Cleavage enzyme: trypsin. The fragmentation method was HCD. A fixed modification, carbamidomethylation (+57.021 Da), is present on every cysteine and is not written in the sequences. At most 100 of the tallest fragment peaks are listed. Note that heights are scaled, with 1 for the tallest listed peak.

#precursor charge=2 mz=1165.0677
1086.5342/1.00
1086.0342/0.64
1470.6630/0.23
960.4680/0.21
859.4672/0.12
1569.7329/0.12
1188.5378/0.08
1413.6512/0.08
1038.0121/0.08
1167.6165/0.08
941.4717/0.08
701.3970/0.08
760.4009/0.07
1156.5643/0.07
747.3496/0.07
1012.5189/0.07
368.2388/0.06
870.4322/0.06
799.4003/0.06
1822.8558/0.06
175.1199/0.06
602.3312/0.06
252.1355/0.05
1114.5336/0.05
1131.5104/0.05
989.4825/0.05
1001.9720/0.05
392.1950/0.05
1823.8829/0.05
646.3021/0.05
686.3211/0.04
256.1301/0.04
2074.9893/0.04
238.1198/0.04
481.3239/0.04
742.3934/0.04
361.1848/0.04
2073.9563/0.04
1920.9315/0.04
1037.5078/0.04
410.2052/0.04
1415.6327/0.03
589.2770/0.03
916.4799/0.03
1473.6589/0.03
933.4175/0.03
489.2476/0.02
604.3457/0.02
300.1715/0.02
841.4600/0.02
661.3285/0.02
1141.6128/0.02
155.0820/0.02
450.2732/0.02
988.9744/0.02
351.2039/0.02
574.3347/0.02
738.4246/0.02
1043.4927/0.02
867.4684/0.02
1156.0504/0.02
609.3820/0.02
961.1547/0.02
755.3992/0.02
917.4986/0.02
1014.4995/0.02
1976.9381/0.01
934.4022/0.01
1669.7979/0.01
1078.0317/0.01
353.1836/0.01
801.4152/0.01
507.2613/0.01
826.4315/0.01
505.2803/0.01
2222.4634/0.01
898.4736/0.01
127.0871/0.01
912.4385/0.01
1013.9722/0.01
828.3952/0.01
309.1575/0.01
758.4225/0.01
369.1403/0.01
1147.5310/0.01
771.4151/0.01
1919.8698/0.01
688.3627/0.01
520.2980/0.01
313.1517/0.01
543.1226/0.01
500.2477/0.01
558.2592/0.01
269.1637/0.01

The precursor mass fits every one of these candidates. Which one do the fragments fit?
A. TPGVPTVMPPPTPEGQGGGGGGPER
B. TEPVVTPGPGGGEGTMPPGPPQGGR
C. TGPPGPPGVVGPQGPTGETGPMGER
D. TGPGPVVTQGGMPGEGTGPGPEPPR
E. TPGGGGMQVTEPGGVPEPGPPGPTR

Candidate C. Matched b and y ions: 5 for A, 2 for B, 27 for C, 8 for D and 5 for E.

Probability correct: 0.99
Identified fragments: 127.0871: internal GP-CO, 155.0820: internal GP, 175.1199: y1+, 238.1198: b3-H2O+, 252.1355: internal GPP, 256.1301: b3+, 309.1575: internal GPPG, 313.1517: internal GPTG, 351.2039: internal PPGV, 353.1836: b4+, 361.1848: y3+, 392.1950: b5-H2O+, 410.2052: b5+, 450.2732: internal PPGVV, 489.2476: b6-H2O+, 505.2803: internal PGPPGV, 507.2613: b6+, 589.2770: y5+, 646.3021: y6+, 661.3285: b8+, 742.3934: b9-H2O+, 747.3496: y7+, 760.4009: b9+, 841.4600: b10-H2O+, 859.4672: b10+, 898.4736: b11-H2O+, 916.4799: b11+, 933.4175: y9+, 960.4680: y20++, 988.9744: y21++, 1037.5078: y22++, 1038.0121: y22++ iso1, 1086.0342: y23++, 1086.5342: y23++ iso1, 1114.5336: y24++, 1131.5104: y11+, 1141.6128: b13+, 1156.0504: parent-H2O++, 1156.5643: parent-NH3++, 1188.5378: y12+, 1413.6512: y14+, 1470.6630: y15+, 1569.7329: y16+, 1822.8558: y19+, 1976.9381: y21+